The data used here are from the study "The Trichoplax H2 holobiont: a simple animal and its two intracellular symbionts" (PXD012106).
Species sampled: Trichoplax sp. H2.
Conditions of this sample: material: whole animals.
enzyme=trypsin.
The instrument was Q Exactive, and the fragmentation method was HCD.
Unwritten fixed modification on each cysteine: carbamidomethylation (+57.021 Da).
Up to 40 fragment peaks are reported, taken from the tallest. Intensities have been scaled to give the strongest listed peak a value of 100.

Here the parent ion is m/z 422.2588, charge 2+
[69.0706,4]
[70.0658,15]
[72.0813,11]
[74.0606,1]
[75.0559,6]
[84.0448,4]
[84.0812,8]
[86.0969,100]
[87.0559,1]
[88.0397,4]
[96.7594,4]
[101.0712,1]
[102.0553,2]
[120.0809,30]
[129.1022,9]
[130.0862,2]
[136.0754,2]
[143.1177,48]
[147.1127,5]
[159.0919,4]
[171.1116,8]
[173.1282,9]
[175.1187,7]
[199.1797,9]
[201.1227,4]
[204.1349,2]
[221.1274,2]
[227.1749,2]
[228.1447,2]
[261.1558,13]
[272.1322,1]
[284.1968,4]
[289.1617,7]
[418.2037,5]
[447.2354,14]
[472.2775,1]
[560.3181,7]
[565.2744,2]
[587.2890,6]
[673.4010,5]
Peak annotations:
147.1127	y_1+
204.1349	y_2+
261.1558	y_3+
447.2354	y_4+
560.3181	y_5+
673.4010	y_6+
171.1116	b_2+
284.1968	b_3+
129.1022	y_1-H2O+
130.0862	y_1-NH3+
143.1177	a_2+
199.1797	internal-II-CO
227.1749	internal-II
84.0812	imm. K-NH3
86.0969	imm. L/I
159.0919	imm. W
Possible sequences:
#1 GIILWGGK	near certain
PTMs: none | Elemental formula: C41H66N10O9 | Monoisotopic mass: 842.5014 Da | Matched intensity: 65% | Backbone bonds with an ion: 6 of 7 | Observed mass: 842.503 Da | Order not fixed by the main ion series: G1-I2